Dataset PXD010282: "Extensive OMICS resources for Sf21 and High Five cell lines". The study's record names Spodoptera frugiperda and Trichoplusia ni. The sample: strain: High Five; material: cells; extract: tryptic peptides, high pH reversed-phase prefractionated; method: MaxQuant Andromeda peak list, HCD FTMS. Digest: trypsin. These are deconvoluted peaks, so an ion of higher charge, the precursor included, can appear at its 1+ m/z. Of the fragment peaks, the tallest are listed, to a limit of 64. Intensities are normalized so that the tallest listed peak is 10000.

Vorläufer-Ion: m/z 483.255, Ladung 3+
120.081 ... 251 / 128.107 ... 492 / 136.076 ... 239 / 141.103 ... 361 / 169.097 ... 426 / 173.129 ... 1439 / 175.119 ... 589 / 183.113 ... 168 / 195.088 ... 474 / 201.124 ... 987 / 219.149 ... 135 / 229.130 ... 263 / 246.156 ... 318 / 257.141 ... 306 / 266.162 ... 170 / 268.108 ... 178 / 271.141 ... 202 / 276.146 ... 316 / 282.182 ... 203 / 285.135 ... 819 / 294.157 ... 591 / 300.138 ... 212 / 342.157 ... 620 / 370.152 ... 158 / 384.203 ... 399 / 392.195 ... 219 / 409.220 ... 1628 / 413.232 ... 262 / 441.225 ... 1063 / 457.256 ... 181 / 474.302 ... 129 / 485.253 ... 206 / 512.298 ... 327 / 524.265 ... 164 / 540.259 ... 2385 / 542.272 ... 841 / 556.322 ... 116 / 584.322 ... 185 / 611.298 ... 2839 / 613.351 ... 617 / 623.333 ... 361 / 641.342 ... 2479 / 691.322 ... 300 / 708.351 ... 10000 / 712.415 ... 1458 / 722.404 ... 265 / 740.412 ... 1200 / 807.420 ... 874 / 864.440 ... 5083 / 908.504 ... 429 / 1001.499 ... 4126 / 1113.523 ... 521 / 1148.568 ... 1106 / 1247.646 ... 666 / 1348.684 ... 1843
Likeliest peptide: VTVFHGVPAMYAR - 0.99
Formula: C67H102N18O16S | Intensity explained: 92% | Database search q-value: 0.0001 | Precursor neutral mass: 1446.743 Da
Assignments:
120.08,imm F
136.08,imm Y
141.10,internal PA-CO
169.10,internal PA
173.13,a2
175.12,y1
183.11,b2-H2O
195.09,internal HG
201.12,b2
229.13,y2-NH3
246.16,y2
257.14,internal FH-CO
282.18,b3-H2O
285.14,internal FH
294.16,internal HGV
300.14,internal PAM
342.16,internal FHG
384.20,internal VFH
392.20,y3-NH3
409.22,y3
441.23,internal VFHG
485.25,internal TVFH
540.26,y4
556.32,a5
584.32,b5
611.30,y5
613.35,a6
623.33,b6-H2O
641.34,b6
691.32,y6-NH3
708.35,y6
712.42,a7
722.40,b7-H2O
740.41,b7
807.42,y7
864.44,y8
908.50,b9
1001.50,y9
1148.57,y10
1247.65,y11
1348.68,y12